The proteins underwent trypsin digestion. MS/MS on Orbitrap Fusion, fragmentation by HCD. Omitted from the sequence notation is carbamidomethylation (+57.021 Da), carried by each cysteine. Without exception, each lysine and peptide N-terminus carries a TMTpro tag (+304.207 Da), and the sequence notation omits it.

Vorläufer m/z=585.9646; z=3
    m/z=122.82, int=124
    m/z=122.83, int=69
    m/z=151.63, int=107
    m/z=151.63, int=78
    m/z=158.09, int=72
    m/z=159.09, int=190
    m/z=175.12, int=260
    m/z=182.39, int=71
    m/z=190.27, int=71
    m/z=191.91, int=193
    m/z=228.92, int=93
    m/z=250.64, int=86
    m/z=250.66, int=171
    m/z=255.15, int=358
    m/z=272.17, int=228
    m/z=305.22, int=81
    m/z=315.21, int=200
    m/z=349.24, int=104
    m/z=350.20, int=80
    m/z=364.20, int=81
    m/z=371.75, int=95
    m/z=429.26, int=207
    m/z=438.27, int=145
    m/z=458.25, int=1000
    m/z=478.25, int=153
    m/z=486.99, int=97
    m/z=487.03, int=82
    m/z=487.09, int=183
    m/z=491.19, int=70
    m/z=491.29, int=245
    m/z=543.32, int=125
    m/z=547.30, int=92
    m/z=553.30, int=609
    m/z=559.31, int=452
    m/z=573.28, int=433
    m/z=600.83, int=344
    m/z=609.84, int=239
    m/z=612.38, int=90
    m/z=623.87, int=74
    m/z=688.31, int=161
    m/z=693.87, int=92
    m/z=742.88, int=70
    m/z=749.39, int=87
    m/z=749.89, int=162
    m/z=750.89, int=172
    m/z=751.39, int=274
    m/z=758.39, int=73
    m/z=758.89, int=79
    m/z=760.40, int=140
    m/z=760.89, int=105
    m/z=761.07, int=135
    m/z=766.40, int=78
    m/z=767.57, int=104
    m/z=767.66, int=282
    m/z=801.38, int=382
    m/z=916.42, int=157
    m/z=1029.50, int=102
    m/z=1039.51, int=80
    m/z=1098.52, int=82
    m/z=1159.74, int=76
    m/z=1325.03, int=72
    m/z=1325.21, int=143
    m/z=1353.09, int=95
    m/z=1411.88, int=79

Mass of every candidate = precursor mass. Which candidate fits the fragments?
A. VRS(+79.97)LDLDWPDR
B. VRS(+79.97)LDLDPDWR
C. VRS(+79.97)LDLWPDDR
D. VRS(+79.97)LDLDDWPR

D fits best. Tally of matched b and y ions: 8 for A, 8 for B, 7 for C and 10 for D.

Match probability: 99%
Interpreted peaks:
- 158.09: y1-17
- 159.09: immonium W
- 175.12: y1
- 255.15: y2-17
- 272.17: y2
- 305.22: tag ion
- 315.21: b3-98^2
- 364.20: b3^2
- 371.75: b4-98^2
- 429.26: b5-98^2
- 458.25: y3
- 478.25: b5^2
- 543.32: b7-98^2
- 553.30: parent-98^3
- 573.28: y4
- 600.83: b8-98^2
- 688.31: y5
- 693.87: b9-98^2
- 801.38: y6
- 916.42: y7
- 1029.50: y8
- 1098.52: y9-98